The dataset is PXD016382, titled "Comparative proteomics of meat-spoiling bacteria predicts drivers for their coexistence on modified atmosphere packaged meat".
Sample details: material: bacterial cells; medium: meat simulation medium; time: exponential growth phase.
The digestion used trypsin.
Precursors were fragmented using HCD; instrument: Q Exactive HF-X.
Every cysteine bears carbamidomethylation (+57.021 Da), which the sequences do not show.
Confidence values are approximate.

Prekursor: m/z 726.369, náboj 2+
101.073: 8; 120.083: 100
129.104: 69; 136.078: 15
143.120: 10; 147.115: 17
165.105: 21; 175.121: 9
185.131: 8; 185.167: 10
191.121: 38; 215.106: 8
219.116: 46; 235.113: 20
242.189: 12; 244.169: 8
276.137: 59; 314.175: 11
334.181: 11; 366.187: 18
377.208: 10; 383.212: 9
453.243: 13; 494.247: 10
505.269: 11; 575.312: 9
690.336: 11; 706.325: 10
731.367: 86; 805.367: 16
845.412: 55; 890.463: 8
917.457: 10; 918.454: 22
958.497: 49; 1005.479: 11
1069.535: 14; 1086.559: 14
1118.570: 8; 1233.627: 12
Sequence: AFFQLNPEQTEK
Estimated confidence: 99%
Could also be: none in contention
Molecular formula: C66H98N16O21
Calculated mass: 1450.7092 Da
Matched intensity: 70%
Bond coverage: 8 of 11
Measured neutral mass: 1450.723 Da
Order not fixed by the main ion series: A1-F2, P7-E8, T10-E11
Peak assignments:
| m/z | ion |
|---|---|
| 147.115 | y1 |
| 377.208 | y3 |
| 505.269 | y4 |
| 731.367 | y6 |
| 845.412 | y7 |
| 958.497 | y8 |
| 1086.559 | y9 |
| 1233.627 | y10 |
| 219.116 | b2 |
| 366.187 | b3 |
| 494.247 | b4 |
| 129.104 | y1-H2O |
| 1069.535 | y9-NH3 |
| 191.121 | a2 |
| 276.137 | internal FQ |
| 101.073 | imm. Q |
| 120.083 | imm. F |